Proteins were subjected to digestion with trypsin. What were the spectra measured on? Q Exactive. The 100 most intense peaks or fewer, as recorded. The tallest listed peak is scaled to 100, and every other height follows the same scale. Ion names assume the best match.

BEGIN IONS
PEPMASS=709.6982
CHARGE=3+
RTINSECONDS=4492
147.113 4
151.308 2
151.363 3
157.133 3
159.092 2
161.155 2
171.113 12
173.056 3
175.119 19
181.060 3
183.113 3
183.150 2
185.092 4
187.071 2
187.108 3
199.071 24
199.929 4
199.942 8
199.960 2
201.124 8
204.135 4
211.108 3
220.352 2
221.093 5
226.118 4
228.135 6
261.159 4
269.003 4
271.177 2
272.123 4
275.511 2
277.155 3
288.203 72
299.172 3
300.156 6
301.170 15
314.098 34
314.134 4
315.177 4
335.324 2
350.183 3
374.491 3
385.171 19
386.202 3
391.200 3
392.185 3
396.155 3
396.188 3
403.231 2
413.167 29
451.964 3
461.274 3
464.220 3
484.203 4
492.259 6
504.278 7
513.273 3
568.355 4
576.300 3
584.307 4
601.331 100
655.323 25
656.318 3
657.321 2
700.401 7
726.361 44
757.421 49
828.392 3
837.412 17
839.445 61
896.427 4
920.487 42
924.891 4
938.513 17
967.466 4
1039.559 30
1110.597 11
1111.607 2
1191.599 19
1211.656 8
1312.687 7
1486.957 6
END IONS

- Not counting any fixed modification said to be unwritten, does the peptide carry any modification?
  The answer is no.

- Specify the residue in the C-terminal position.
  Arginine (R).

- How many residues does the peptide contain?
  Residues: 19.

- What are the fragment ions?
  175.12  y_1+ +R
288.20  y_2+ +L
403.23  y_3+ +D
504.28  y_4+ +T
601.33  y_5+ +P
301.17  y_5++
700.40  y_6+ +V
757.42  y_7+ +G
920.49  y_8+ +Y
1191.60  y_11+ +GDV
171.11  b_2+ +AV
300.16  b_3+ +E
576.30  b_5+ +YL
837.41  b_7+ +NF
271.18  y_2-NH3+
386.20  y_3-NH3+
584.31  y_5-NH3+
173.06  internal GD
221.09  internal YG
228.14  internal LN
272.12  internal VGD
277.16  internal YL
314.13  internal PTD
391.20  internal YLN
392.19  internal VEY

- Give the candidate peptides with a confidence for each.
  AVEYLNFVGDVYGVPTDLR (secure)

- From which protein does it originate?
  ABC transporter ATP-binding protein (FUT82_04370, A0AAE6IS17, Treponema phagedenis), residues 93 to 111 (not unique: other genes encoding it, 1).

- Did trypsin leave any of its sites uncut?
  No site was missed.

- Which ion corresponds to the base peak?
  At m/z 601.331 the ion is y_5+, which denotes the last 5 residues (PTDLR), charge 1+.